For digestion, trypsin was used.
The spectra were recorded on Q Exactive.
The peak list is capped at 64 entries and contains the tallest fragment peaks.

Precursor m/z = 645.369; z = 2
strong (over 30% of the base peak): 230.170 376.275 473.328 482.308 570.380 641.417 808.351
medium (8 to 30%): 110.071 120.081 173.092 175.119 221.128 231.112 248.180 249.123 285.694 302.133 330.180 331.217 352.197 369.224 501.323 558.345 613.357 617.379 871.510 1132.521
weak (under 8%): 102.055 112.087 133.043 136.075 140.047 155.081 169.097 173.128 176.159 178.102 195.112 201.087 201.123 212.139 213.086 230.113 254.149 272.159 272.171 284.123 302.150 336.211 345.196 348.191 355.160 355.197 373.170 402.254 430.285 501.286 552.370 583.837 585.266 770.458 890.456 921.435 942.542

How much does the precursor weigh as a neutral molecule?
The value is 1288.723 Da, the product of (m/z − 1.00728) and 2.

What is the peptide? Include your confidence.
FTVATEAPPK(+229.16)
Probability correct: 99%

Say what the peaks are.
102.055 -> imm. E | 120.081 -> imm. F | 155.081 -> int AT-H2O | 169.097 -> int AP | 173.092 -> int AT | 173.128 -> int TV-CO | 195.112 -> int PP | 201.087 -> int EA | 201.123 -> int TV | 221.128 -> a2 | 230.170 -> cleaved tag | 231.112 -> b2-H2O | 249.123 -> b2 | 254.149 -> int TVA-H2O | 272.159 -> int TVA | 284.123 -> int ATE-H2O | 302.133 -> int ATE | 330.180 -> b3-H2O | 348.191 -> b3 | 373.170 -> int ATEA | 376.275 -> y1 | 473.328 -> y2 | 552.370 -> y3-H2O | 570.380 -> y3 | 641.417 -> y4 | 770.458 -> y5 | 871.510 -> y6 | 942.542 -> y7

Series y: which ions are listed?
y1, y2, y3, y4, y5, y6 and y7.

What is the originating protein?
Small monomeric GTPase (NEMVEDRAFT_v1g187679, A7SAS1), residues 175 to 184.

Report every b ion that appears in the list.
b2 and b3.